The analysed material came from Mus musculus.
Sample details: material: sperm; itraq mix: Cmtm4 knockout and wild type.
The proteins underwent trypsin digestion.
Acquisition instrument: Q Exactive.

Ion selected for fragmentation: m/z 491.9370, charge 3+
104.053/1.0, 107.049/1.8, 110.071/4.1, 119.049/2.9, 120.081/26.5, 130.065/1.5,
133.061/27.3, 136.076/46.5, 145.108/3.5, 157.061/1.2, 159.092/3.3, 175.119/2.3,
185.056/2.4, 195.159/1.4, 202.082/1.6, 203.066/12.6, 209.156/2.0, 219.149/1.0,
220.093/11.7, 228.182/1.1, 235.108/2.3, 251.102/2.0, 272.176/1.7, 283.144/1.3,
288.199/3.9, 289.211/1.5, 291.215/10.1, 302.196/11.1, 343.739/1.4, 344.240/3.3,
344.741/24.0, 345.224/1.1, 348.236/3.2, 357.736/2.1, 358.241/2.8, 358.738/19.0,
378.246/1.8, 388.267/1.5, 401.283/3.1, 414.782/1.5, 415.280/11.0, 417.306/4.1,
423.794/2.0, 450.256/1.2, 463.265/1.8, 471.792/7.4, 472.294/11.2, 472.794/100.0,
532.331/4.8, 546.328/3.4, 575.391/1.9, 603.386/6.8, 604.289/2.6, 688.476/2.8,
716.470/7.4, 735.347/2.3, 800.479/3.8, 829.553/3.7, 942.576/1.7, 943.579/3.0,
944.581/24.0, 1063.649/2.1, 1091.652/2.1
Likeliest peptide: [+144.1021]-K[+144.1021]WILDFYSN (prob. 0.99)
Mods: an iTRAQ 4-plex tag on the N-terminus and an iTRAQ 4-plex tag on K1 | Chemical formula: C66[13C]6H104N14[15N]2O17 | Calculated mass: 1472.7907 Da | Precursor error: -1.1 ppm | Share of listed intensity explained: 72% | Bonds covered: 8 of 8 | Protein: Lysosomal Pro-X carboxypeptidase (Prcp, Q7TMR0) | Protein's organism: Mus musculus | Residues the ladder does not order: none
What each peak is: {"imm F": 120.081, "y1": 133.061, "imm Y": 136.076, "whole tag": 145.108, "imm W": 159.092, "y2-H2O": 202.082, "y2-NH3": 203.066, "b1²⁺": 209.156, "y2": 220.093, "internal YS": 251.102, "b2²⁺": 302.196, "b3²⁺": 358.738, "b4²⁺": 415.280, "b1": 417.306, "b5²⁺": 472.794, "b6²⁺": 546.328, "a2": 575.391, "b2": 603.386, "a3": 688.476, "b3": 716.470, "b4": 829.553, "b5": 944.581, "a6": 1063.649, "b6": 1091.652}